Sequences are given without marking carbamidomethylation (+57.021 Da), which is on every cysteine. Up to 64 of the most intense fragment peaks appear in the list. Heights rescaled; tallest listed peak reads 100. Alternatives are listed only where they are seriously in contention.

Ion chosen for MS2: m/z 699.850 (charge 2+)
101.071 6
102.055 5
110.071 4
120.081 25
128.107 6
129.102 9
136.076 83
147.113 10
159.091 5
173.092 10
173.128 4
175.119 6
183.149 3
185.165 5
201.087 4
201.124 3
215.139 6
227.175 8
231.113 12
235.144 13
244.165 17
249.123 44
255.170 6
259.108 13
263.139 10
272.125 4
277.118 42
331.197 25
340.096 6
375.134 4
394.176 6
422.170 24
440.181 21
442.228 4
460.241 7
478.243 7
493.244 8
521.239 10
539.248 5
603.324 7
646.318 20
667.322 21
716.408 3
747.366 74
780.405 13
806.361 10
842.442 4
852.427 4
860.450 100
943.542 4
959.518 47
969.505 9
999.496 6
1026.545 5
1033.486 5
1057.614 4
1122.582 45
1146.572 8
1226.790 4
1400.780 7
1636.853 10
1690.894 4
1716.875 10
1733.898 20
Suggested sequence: EFYVITWESPK
Reliability: 0.99
Other contenders: none close
Mods: none; Formula: C68H95N13O19; Share of listed intensity explained: 72%; Specificity: one end was not made by the enzyme; Residues the ladder does not order: E1-F2
What each peak is:
mz,ion
102.06,a_1
120.08,Imm-F
129.10,y_1-H2O
136.08,Imm-Y
147.11,y_1
159.09,Imm-W
215.14,internal IT
235.14,internal YV-CO
244.17,y_2
249.12,a_2
259.11,b_2-H2O
263.14,internal YV
277.12,b_2
331.20,y_3
422.17,b_3-H2O
440.18,b_3
442.23,y_4-H2O
460.24,y_4
521.24,b_4-H2O
539.25,b_4
646.32,y_5
747.37,y_6
842.44,y_7-H2O
860.45,y_7
959.52,y_8
1122.58,y_9

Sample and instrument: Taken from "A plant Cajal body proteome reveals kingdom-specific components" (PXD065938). The biological source of the sample is Nicotiana benthamiana. Sample conditions: material: leaf nuclear fractions and isolated Cajal bodies; extract: fluorescence-activated sorted nuclei and particles, crosslink reversed; method: label-free, Orbitrap Exploris 480, top20 HCD; pooled peak list. Peptides were produced with trypsin as the protease. Fragment m/z values are singly charged equivalents where a charge could be assigned, and as recorded otherwise.